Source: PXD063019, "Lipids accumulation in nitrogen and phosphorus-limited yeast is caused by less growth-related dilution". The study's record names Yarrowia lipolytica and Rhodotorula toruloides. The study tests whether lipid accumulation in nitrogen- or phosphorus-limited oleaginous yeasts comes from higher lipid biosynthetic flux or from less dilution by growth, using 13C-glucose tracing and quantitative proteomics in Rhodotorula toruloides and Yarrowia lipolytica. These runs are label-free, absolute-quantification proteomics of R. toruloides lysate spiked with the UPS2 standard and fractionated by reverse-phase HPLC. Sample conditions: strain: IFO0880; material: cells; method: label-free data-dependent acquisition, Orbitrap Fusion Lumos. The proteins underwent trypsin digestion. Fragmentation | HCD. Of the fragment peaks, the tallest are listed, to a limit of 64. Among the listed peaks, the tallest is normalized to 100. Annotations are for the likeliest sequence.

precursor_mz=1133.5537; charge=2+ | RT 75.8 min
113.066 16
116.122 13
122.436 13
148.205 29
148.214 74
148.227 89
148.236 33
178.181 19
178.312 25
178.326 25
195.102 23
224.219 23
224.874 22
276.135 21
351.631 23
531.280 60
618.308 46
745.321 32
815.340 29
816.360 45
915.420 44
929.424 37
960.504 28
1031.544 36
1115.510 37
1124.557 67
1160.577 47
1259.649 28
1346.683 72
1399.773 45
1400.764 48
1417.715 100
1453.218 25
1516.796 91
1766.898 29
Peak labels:
ion	m/z
y5	531.280
y6	618.308
y9	960.504
y10	1031.544
prec-H2O 2+	1124.557
y11	1160.577
y12	1259.649
y13	1346.683
y14	1417.715
y15	1516.796
y17	1766.898
Proposed sequence: QELESYVASVEATLQSPEASK
Confidence: firm
Molecular formula: C97H156N24O38 | Monoisotopic mass: 2265.1012 Da | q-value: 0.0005 | Order not fixed by the main ion series: Q1-E4, S5-Y6, T13-Q15, P17-K21